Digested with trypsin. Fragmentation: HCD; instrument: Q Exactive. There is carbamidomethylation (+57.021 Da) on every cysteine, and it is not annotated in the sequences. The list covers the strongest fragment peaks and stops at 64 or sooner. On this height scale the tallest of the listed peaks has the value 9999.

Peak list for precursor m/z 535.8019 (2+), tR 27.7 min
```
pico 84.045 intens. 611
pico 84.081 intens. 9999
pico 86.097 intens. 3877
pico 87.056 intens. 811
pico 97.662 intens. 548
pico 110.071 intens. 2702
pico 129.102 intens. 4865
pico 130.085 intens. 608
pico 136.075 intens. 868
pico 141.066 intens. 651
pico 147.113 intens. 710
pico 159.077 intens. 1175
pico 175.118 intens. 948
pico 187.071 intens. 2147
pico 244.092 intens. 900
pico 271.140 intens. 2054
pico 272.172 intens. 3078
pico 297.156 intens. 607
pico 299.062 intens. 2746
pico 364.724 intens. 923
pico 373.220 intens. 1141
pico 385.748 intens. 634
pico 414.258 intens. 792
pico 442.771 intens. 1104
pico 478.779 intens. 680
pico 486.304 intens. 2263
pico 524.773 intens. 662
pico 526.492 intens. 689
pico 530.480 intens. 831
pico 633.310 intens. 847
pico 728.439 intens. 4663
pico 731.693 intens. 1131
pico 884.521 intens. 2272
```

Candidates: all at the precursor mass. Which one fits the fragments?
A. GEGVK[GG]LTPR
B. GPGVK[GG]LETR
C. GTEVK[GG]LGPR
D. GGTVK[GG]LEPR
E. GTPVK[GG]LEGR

Option A.

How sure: 99%
Peak annotations: {"y1": 175.12, "y2": 272.17, "y3": 373.22, "y4": 486.30, "y5": 728.44, "y5 2+": 364.72, "y6 2+": 414.26, "y7": 884.52, "y7 2+": 442.77, "b2": 187.07, "b3": 244.09, "a2": 159.08, "immonium E-H2O": 84.05, "immonium L/I": 86.10}